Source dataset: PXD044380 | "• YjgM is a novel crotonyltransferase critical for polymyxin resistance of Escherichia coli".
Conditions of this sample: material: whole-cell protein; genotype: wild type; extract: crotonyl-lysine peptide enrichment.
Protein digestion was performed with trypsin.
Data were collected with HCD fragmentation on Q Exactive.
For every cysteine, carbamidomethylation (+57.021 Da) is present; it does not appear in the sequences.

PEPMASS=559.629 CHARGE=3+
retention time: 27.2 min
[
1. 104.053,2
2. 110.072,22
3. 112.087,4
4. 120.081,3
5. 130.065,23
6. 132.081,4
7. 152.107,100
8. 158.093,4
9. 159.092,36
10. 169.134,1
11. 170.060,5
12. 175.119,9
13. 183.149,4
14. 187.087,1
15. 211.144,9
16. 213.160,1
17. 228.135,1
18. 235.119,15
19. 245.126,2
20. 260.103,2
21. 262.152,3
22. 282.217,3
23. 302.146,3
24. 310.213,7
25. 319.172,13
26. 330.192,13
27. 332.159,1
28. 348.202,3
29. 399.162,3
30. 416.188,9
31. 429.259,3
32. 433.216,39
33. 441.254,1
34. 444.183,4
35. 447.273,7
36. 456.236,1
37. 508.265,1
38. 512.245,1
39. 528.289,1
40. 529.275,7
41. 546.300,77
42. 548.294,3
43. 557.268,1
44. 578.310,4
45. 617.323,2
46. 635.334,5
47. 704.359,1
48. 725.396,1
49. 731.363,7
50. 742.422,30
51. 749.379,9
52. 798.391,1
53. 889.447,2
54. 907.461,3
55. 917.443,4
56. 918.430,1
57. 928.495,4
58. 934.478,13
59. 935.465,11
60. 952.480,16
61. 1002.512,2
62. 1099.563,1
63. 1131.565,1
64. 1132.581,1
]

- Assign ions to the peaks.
  y1 +R (175.119); y2 +S (262.152); y3 +G (319.172); y4 +N (433.216); y5 +L (546.300); y6 +K[Crotonyl] (742.422); y7 +W (928.495); y9 +GN (1099.563); b2 +HP (235.119); b3 +L (348.202); b4 +V (447.273); b5 +M (578.310); b6 +G (635.334); b7 +N (749.379); b8 +W (935.465); b9 +K[Crotonyl] (1131.565); y1-NH3 (158.093); y2-NH3 (245.126); y3-NH3 (302.146); y4-NH3 (416.188); y5-H2O (528.289); y5-NH3 (529.275); y6-NH3 (725.396); y7-NH3++ (456.236); b3-H2O (330.192); b4-H2O (429.259); b6-H2O (617.323); b7-H2O (731.363); b8-H2O (917.443); b8-NH3 (918.430); a8 (907.461); int. PL-CO (183.149); int. PL (211.144); int. LV (213.160); int. LN (228.135); int. K[Crotonyl]L-CO (282.217); int. K[Crotonyl]L (310.213); int. PLVM (441.254); imm M (104.053); imm H (110.072); imm R-NH3 (112.087); imm W (159.092)

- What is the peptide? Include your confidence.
  HPLVMGNWK[Crotonyl]LNGSR - 0.99

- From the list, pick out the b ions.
  b2, b3, b4, b5, b6, b7, b8 and b9.

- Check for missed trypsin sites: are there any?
  Missed sites: 0.

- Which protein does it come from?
  Triosephosphate isomerase (tpiA, P0A860), residues 3 to 16.